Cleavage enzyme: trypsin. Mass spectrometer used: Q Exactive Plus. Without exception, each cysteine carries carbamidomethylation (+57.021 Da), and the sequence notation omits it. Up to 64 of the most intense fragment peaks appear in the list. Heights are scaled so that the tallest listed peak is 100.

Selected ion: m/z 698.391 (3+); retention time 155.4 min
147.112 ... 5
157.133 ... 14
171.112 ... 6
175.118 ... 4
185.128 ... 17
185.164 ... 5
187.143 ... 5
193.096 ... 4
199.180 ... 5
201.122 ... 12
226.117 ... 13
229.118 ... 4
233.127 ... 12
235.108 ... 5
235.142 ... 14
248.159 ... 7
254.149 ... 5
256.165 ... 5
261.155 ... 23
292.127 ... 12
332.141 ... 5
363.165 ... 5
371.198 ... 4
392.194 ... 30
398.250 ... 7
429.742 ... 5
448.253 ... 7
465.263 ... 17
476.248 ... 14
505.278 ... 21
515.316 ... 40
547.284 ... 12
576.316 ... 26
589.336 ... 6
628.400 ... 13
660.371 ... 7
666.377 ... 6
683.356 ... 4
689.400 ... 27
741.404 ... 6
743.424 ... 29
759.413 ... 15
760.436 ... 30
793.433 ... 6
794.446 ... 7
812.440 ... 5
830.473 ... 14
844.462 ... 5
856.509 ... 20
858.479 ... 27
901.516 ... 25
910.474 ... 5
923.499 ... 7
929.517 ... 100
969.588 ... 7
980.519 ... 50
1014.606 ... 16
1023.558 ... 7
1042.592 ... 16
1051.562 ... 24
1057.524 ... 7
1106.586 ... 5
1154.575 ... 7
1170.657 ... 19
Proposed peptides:
* LQRPYTVAIAGYALALMNK (0.99)
PTMs: none; Molecular formula: C96H157N25O25S; Explained intensity: 64%; Bonds covered: 14 of 18; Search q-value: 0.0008; Precursor neutral mass: 2092.151 Da; Cleavage: one end was not made by the enzyme; Order taken from the database: L1-R3, P4-T6
Fragment ions: 147.11 is y1, 157.13 is int(AI-CO), 171.11 is int(VA), 185.13 is int(AI), 201.12 is int(TV), 235.11 is int(YA), 256.17 is int(AIA), 261.16 is y2, 292.13 is int(AGY), 363.17 is int(AGYA), 392.19 is y3, 398.25 is b3, 429.74 is b7 2+, 465.26 is b8 2+, 505.28 is y4, 576.32 is y5, 689.40 is y6, 741.40 is b6-H2O, 759.41 is b6, 760.44 is y7, 858.48 is b7, 901.52 is a8, 923.50 is y8, 929.52 is b8, 980.52 is y9, 1014.61 is a9, 1042.59 is b9, 1051.56 is y10, 1170.66 is b11